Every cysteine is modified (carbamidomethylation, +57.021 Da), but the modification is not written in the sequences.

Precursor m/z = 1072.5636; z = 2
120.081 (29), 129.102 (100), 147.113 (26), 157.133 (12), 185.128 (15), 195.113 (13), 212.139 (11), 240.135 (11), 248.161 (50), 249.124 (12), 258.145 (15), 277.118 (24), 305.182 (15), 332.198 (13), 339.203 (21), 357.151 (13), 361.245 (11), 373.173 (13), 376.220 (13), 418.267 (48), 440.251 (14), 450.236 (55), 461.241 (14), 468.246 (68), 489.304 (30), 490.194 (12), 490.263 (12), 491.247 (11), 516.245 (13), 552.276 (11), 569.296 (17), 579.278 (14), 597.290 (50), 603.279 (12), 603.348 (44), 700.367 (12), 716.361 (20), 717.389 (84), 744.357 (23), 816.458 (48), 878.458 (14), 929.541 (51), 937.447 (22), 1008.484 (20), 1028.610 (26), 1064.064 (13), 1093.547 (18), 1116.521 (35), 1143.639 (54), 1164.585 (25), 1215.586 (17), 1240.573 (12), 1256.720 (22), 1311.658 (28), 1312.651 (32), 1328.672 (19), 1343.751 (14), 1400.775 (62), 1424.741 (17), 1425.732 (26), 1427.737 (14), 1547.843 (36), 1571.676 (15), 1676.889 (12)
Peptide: [Gln->pyro-Glu]-QVKEEFGSIDVLVNNAGITK
Confidence in the match: 99%
Next best: nothing close
Modifications: cyclisation to pyroglutamate on the N-terminus; Molecular formula: C95H154N24O32; Monoisotopic mass: 2143.1161 Da; Error: -1.6 ppm; Bonds covered: 17 of 19; Observed mass: 2143.113 Da; Order not fixed by the main ion series: Q1-K3
Peak annotations:
120.081 29 immonium F
129.102 100 y1-H2O
147.113 26 y1
157.133 12 ?
185.128 15 ?
195.113 13 ?
212.139 11 ?
240.135 11 int. KE-H2O
248.161 50 y2
249.124 12 int. EF-CO
258.145 15 int. KE
277.118 24 int. EF
305.182 15 ?
332.198 13 ?
339.203 21 b3
357.151 13 int. NNAG
361.245 11 y3
373.173 13 int. GSID
376.220 13 ?
418.267 48 y4
440.251 14 a4
450.236 55 b4-H2O
461.241 14 ?
468.246 68 b4
489.304 30 y5
490.194 12 ?
490.263 12 ?
491.247 11 ?
516.245 13 ?
552.276 11 ?
569.296 17 a5
579.278 14 b5-H2O
597.290 50 b5
603.279 12 ?
603.348 44 y6
700.367 12 y7-NH3
716.361 20 a6
717.389 84 y7
744.357 23 b6
816.458 48 y8
878.458 14 ?
929.541 51 y9
937.447 22 ?
1008.484 20 ?
1028.610 26 y10
1064.064 13 ?
1093.547 18 ?
1116.521 35 b10
1143.639 54 y11
1164.585 25 ?
1215.586 17 b11
1240.573 12 ?
1256.720 22 y12
1311.658 28 b12-NH3
1312.651 32 b12-NH3 isotope
1328.672 19 b12
1343.751 14 y13
1400.775 62 y14
1424.741 17 ?
1425.732 26 ?
1427.737 14 b13
1547.843 36 y15
1571.676 15 ?
1676.889 12 y16
Further peaks fit a co-eluting peptide: VTFDSGILFATNSSTLNASAK/2 at m/z 1072.55, with y3 305.18, y4 376.22, y5 490.26, y9 878.46, y11 1093.55, y12 1164.59, y14 1424.74

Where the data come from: The sample derives from Prevotella intermedia ATCC 25611 = DSM 20706. Sample details: strain: ATCC 25611. Peptides were produced with trypsin as the protease. MS instrument: Orbitrap Fusion Lumos.